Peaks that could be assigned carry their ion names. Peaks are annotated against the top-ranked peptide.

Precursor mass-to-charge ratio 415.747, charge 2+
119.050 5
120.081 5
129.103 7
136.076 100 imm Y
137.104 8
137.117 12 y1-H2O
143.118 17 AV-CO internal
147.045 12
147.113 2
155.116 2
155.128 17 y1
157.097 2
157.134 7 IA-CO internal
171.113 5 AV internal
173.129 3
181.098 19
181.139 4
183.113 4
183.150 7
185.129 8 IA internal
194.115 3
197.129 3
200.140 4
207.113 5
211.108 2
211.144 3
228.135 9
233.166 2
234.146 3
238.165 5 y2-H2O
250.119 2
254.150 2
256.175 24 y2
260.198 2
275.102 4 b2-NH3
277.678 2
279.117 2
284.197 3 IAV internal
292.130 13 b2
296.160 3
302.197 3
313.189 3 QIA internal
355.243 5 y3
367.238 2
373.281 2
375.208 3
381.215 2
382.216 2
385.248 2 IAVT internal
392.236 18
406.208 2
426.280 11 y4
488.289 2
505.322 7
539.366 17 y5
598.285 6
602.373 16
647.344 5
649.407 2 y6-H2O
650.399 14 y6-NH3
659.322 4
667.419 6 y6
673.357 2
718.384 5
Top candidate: YQIAVTK(+8) (95%)
Molecular formula: C32[13C]6H63N7[15N]2O11
Monoisotopic mass: 829.4789 Da
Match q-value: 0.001
Measured neutral mass: 829.479 Da
Residues the ladder does not order: none

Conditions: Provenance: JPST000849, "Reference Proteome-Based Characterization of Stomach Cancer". The sample was prepared from Homo sapiens. The sample: strain: MKN-74; material: cells; health: stomach cancer; fraction: fraction 7. Protein cleavage by trypsin. Instrument: Q Exactive, HCD.